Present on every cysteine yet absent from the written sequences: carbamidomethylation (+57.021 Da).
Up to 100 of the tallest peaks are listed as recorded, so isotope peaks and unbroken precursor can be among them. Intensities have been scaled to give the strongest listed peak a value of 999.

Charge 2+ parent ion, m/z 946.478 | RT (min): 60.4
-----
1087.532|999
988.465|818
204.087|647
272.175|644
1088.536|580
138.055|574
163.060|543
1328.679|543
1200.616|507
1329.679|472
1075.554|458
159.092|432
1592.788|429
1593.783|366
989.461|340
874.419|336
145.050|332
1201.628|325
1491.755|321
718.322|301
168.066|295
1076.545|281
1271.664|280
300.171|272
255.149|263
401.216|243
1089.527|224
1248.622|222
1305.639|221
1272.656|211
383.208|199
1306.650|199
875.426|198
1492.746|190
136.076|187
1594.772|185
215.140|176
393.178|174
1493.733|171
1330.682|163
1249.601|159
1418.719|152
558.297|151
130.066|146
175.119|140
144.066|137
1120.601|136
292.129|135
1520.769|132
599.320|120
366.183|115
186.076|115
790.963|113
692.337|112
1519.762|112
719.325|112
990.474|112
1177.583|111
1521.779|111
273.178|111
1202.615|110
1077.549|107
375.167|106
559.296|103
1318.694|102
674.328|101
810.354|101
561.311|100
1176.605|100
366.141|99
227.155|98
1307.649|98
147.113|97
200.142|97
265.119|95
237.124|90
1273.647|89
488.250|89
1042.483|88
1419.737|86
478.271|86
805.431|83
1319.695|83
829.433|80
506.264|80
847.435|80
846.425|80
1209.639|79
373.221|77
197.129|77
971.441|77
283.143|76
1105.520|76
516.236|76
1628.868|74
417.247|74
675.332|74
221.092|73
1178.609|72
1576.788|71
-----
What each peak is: y_1 (175.119) | y_2 (272.175) | y_3 (373.221) | y_5 (558.297) | y_6 (718.322) | y_8 (874.419) | y_9 (988.465) | y_10 (1087.532) | y_11 (1200.616) | y_12 (1271.664) | y_13 (1328.679) | y_14 (1491.755) | y_15 (1592.788) | b_2 (300.171) | b_3 (401.216) | b_6 (692.337) | b_7 (805.431) | b_10 (1075.554) | b_14 (1519.762) | y_2-NH3 (255.149) | y_9-NH3 (971.441) | b_3-H2O (383.208) | b_6-H2O (674.328) | internal LT-H2O (197.129) | internal LT (215.140) | internal YG (221.092) | internal TY-CO (237.124) | internal TY (265.119) | internal YGA (292.129) | internal TYGA (393.178) | imm Y (136.076) | imm W (159.092) | y_2 isotope (273.178) | y_5 isotope (559.296) | b_6-H2O isotope (675.332) | y_6 isotope (719.325) | y_8 isotope (875.426) | y_9 isotope (989.461) | y_10 isotope (1088.536) | y_11 isotope (1201.628) | y_12 isotope (1272.656) | y_13 isotope (1329.679) | y_13 2nd isotope (1330.682) | y_14 isotope (1492.746) | b_14 isotope (1520.769) | b_14 2nd isotope (1521.779) | y_15 isotope (1593.783)
Top candidate: WLTYGAIVNGVCGQTPR (99%)
Modifications: only the fixed ones; Chemical formula: C84H130N24O24S; Calculated monoisotopic mass: 1890.9411 Da; Intensity explained: 61%; Bonds covered: 14 of 16; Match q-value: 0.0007; Measured neutral mass: 1890.941 Da; Residues whose order the peaks leave open: W1-L2, G13-Q14

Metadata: Cleaved with trypsin. Fragmentation technique: HCD.